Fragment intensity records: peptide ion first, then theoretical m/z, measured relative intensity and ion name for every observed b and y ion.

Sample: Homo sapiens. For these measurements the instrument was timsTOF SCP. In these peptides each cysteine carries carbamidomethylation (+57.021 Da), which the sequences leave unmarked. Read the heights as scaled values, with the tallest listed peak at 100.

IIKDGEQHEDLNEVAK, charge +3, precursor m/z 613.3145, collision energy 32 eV
317.218 57 y3
470.297 31 b4
527.762 78 y9^2
560.304 6 y5
656.312 31 y11^2
656.361 4 b6
673.388 43 y6
696.841 27 b12^2
742.337 51 y13^2
788.415 47 y7
806.384 100 y14^2
810.897 4 b14^2
862.926 67 y15^2
917.457 42 y8
1182.575 23 y10
1368.639 42 y12

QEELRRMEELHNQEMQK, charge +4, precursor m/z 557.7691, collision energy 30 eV
389.182 61 y6^2
406.212 51 y3
406.722 69 b6^2
457.711 75 y7^2
500.235 75 b4
514.253 58 y8^2
535.254 39 y4
536.764 100 b8^2
601.285 55 b9^2
657.827 75 b10^2
663.313 53 y5
726.357 62 b11^2
777.356 39 y6
783.378 71 b12^2
847.407 33 b13^2
911.929 51 b14^2

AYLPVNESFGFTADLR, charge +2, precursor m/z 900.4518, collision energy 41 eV
235.108 83 b2
288.203 100 y2
348.192 97 b3
403.230 35 y3
445.245 71 b4
474.267 67 y4
544.313 69 b5
575.315 59 y5
658.356 54 b6
722.383 41 y6
779.405 84 y7
787.398 26 b7
874.430 41 b8
926.473 24 y8
1013.505 56 y9
1021.499 35 b9
1142.548 15 y10
1256.591 28 y11
1452.712 69 y13

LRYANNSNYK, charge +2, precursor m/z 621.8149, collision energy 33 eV
310.176 63 y2
424.219 100 y3
433.256 31 b3
504.293 53 b4
618.336 47 b5
625.294 52 y5
732.379 32 b6
739.337 55 y6
810.374 36 y7
819.411 17 b7
933.454 64 b8
973.437 50 y8
1129.538 27 y9

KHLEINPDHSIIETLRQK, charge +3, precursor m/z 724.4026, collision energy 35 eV
266.161 63 b2
379.245 29 b3
387.727 6 y6^2
431.272 20 y3
474.251 56 b8^2
508.288 29 b4
542.780 36 b9^2
544.327 37 y9^2
544.357 69 y4
586.296 51 b10^2
612.857 100 y10^2
621.372 23 b5
642.838 40 b11^2
645.404 34 y5
699.380 30 b12^2
718.896 27 y12^2
735.415 19 b6
763.902 42 b13^2
774.447 51 y6
775.918 26 y13^2
814.426 36 b14^2
832.460 34 y14^2
832.468 21 b7
887.531 33 y7
896.981 63 y15^2
947.495 34 b8
953.523 47 y16^2
1000.615 53 y8
1013.047 33 b17^2
1022.053 23 y17^2
1084.553 7 b9
1087.647 43 y9
1171.585 25 b10
1224.706 15 y10

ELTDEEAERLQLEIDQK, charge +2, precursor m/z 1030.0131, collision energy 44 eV
275.171 100 y2
390.198 82 y3
632.325 45 y5
717.294 10 b6
1142.653 80 y9

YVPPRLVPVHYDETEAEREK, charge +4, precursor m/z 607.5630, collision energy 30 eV
263.139 66 b2
276.155 94 y2
316.672 90 y5^2
431.717 81 y7^2
432.257 68 y3
461.779 26 b8^2
553.752 100 y9^2
561.299 84 y4
613.346 45 b5
632.336 44 y5
635.283 77 y10^2
703.813 99 y11^2
761.379 49 y6
783.409 67 b13^2
801.873 63 y13^2
833.933 46 b14^2
851.408 51 y14^2
862.427 35 y7
907.950 52 y15^2
991.469 23 y8
1021.619 48 b9
1106.496 44 y9

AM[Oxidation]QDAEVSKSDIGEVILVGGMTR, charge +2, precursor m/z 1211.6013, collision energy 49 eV
521.250 99 y5
620.318 100 y6
662.245 85 b6
761.313 67 b7
848.345 53 b8
1178.499 66 b11

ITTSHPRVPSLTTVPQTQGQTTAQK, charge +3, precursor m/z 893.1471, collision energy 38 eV
446.754 52 b8^2
447.256 72 y4
594.304 100 y11^2
595.338 43 b11^2
645.862 53 b12^2
676.362 51 y6
696.386 50 b13^2
733.384 30 y7
745.920 85 b14^2
858.476 51 b16^2
892.500 30 b8
893.471 67 y17^2
962.490 34 y9
1187.601 24 y11

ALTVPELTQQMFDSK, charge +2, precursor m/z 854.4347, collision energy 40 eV
286.176 83 b3
385.245 79 b4
627.281 86 y5
724.424 100 b7
755.339 62 y6
825.472 78 b8
883.398 55 y7
984.445 49 y8
1097.530 44 y9
1323.625 79 y11

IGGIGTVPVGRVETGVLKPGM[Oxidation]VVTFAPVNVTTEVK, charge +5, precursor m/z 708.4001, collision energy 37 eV
493.779 100 y9^2
577.319 55 y5
618.359 51 b13^2
676.388 49 y6
889.499 38 y8
986.552 35 y9
1057.589 67 y10